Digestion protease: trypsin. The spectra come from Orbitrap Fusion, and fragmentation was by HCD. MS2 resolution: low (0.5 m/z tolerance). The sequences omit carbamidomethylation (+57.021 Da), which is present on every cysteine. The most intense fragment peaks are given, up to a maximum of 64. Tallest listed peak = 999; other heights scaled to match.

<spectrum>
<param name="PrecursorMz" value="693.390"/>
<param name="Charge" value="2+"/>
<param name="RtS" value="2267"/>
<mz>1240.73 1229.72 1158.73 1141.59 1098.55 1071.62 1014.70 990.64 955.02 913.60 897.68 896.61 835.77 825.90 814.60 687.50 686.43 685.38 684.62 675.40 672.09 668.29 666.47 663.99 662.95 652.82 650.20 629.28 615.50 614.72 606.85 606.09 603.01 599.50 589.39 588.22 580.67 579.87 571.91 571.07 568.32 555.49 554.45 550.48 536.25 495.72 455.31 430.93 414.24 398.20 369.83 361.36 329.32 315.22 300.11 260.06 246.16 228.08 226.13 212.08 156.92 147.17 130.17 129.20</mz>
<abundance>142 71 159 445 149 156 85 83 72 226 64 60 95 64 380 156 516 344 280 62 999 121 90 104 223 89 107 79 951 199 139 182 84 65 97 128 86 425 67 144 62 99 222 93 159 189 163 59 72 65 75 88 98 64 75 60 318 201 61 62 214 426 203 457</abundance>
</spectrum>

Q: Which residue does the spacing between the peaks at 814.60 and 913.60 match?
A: The match is valine (V): gap 99.00, residue mass 99.07.

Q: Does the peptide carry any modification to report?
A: Affirmative: carbamylation on the N-terminus.

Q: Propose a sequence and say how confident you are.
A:
1. (+43.01)-IASGTVKPNQSIK (prob. 0.85)

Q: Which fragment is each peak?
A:
y12++ 615.50
y6+ 686.43
a1+ 129.20
y1+ 147.17
y11++ 579.87
y7+ 814.60
prec-NH3++ 685.38
prec-H2O++ 684.62
y8+ 913.60
b2+ 228.08
b5-H2O+ 455.31
y11+ 1158.73
y6+ M+1 687.50
y10+ 1071.62
y11-H2O++ 571.07
y3-H2O+ 329.32
y5+ 589.39
y9+ 1014.70
y12+ 1229.72
b3+ 315.22
y8-NH3+ 896.61